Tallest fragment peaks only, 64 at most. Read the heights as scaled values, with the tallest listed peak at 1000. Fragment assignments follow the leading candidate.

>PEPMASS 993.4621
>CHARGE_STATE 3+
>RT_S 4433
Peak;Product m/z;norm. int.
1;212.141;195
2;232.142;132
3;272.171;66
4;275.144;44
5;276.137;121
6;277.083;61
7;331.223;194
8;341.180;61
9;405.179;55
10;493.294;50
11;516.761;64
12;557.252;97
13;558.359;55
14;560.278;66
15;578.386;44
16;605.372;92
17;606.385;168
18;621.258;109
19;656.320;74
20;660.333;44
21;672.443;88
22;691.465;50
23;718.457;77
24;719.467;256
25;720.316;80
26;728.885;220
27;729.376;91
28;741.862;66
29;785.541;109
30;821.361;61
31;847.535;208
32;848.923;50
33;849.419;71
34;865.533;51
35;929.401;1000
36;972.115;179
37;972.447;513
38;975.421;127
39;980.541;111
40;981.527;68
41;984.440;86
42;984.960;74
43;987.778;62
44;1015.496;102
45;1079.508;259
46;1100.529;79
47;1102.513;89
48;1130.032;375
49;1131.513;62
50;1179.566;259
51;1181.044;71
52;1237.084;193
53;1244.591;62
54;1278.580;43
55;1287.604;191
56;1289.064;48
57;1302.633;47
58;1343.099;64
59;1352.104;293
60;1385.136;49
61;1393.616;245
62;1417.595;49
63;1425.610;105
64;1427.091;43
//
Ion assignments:
ion	m/z
p-CH4SO(3+) isotope	972.447
y19(2+)	1130.032
y23(2+)	1352.104
y20(2+)	1179.566
y18(2+)	1079.508
b24-H2O(2+)	1393.616
y2	331.223
y21(2+)	1237.084
y22(2+)	1287.604
p-CH4SO(3+)	972.115
b9-H2O	975.421
b2	276.137
b5	621.258
y24(2+)	1425.610
y8-NH3	1015.496
b5-CH4SO	557.252
y9-NH3	1102.513
b6	720.316
b6-CH4SO	656.320
y16-NH3(2+)	984.960
y14(2+) isotope	849.419
y9(2+)	560.278
y12(2+)	741.862
y23-H2O(2+)	1343.099
y8(2+)	516.761
p-NH3(3+)	987.778
b7	821.361
b3-CH4SO	341.180
internal M[+15.9949]E	277.083
b3	405.179
y14(2+)	848.923
y11-NH3	1302.633
y3(2+)	275.144
y11(2+)	660.333
y22-H2O(2+)	1278.580
Assignment: KM[+15.9949]ETDVTGDC[+57.0215]ETLYTVSPVASEW[+31.9898]RR
Match confidence: 0.80

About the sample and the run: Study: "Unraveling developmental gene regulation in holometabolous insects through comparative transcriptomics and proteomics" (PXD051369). The sample analysed here came from Bombyx mori. Recorded for this sample: material: whole animal; time: egg, freshly laid (white); stage: egg. The protease here was trypsin. Spectra were recorded on Orbitrap Exploris 480 using HCD fragmentation.